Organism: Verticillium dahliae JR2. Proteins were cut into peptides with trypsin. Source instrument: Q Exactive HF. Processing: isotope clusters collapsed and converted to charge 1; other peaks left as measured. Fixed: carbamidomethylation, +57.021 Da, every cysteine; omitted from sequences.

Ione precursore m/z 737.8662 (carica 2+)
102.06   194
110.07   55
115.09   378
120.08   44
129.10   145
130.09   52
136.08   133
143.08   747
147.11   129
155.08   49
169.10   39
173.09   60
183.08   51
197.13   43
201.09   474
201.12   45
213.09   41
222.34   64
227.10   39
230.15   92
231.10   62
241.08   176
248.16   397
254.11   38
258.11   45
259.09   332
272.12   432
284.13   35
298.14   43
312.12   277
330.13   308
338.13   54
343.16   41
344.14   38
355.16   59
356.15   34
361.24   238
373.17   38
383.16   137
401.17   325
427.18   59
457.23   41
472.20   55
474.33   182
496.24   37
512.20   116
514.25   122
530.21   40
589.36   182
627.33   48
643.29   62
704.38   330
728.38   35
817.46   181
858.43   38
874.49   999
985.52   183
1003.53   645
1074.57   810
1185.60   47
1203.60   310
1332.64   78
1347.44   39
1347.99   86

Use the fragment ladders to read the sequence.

The precursor has m/z 737.8662 and charge 2+, which gives a neutral mass of 1473.718 Da.

y ions in order from the C-terminus, measured from water plus a proton (19.018):
y1 147.11: +128.09 = K
y2 248.16: +101.05 = T
y3 361.24: +113.08 = L/I
y4 474.33: +113.09 = L/I
y5 589.36: +115.03 = D
y6 704.38: +115.02 = D
y7 817.46: +113.08 = L/I
y8 874.49: +57.03 = G
y9 1003.53: +129.04 = E
y10 1074.57: +71.04 = A
y11 1203.60: +129.03 = E
y12 1332.64: +129.04 = E
Subtract the last y ion from the whole peptide (MH+): 142.09 = perhaps A + A

b series from the N-terminal end, starting value H+ (1.007):
b2 143.08: +142.07 = perhaps A + A
b3 272.12: +129.04 = E
b4 401.17: +129.05 = E
b5 472.20: +71.03 = A

Combined: [gap 142.07]EEAEGLDDLLTK. These steps give only the mass of each gap. I and L are not distinguished.

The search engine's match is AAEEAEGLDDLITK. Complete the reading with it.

142.07: AA, 142.074 by calculation
Its calculated mass is 1473.720 Da, and the precursor gives 1473.718.

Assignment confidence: 99%
Peak labels: 102.06: immonium E | 115.09: a2 | 129.10: y1-H2O | 130.09: y1-NH3 | 143.08: b2 | 147.11: y1 | 173.09: int AE-CO | 183.08: int AE-H2O | 201.09: int AE | 230.15: y2-H2O | 231.10: int EE-CO | 241.08: int EE-H2O | 248.16: y2 | 254.11: b3-H2O | 258.11: int AEG | 259.09: int EE | 272.12: b3 | 312.12: int AEE-H2O | 330.13: int AEE | 344.14: int LDD | 361.24: y3 | 373.17: a4 | 383.16: b4-H2O | 401.17: b4 | 472.20: b5 | 474.33: y4 | 589.36: y5 | 704.38: y6 | 817.46: y7 | 874.49: y8 | 985.52: y9-H2O | 1003.53: y9 | 1074.57: y10 | 1185.60: y11-H2O | 1203.60: y11 | 1332.64: y12